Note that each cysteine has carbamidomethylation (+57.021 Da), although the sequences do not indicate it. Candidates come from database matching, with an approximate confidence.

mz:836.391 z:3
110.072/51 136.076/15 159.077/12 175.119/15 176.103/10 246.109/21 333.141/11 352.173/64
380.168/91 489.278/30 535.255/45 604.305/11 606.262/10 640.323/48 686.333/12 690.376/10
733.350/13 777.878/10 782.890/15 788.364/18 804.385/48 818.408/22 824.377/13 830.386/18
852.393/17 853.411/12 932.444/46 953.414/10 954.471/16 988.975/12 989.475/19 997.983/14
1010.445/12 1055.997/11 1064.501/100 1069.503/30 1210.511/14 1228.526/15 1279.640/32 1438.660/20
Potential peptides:
1. AGGGHPEAFESSTPLHQAEDSQVR, 99%
PTMs: none; Share of listed intensity explained: 77%; Backbone bonds with an ion: 11 of 23; Species: Homo sapiens; Neutral mass: 2506.151 Da
Annotation:
110.072/51[Imm-H] 136.076/15[?] 159.077/12[?] 175.119/15[y1] 176.103/10[?] 246.109/21[?] 333.141/11[?] 352.173/64[a5]
380.168/91[b5] 489.278/30[y4] 535.255/45[y9++] 604.305/11[y5] 606.262/10[b7] 640.323/48[y11++] 686.333/12[?] 690.376/10[?]
733.350/13[y6] 777.878/10[y14++] 782.890/15[?] 788.364/18[b16++] 804.385/48[y7] 818.408/22[?] 824.377/13[?] 830.386/18[prec-H2O+++]
852.393/17[b17++] 853.411/12[?] 932.444/46[y8] 953.414/10[b10] 954.471/16[?] 988.975/12[?] 989.475/19[?] 997.983/14[?]
1010.445/12[?] 1055.997/11[y19-NH3++] 1064.501/100[y19++] 1069.503/30[y9] 1210.511/14[b13-H2O] 1228.526/15[b13] 1279.640/32[y11] 1438.660/20[b15]

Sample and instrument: Sample: Homo sapiens. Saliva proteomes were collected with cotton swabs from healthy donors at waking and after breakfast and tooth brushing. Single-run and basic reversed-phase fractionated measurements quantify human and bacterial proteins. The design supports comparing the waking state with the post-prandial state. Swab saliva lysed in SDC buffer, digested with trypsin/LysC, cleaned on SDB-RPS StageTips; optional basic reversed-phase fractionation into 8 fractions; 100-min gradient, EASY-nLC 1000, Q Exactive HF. For these spectra the fragmentation method was HCD.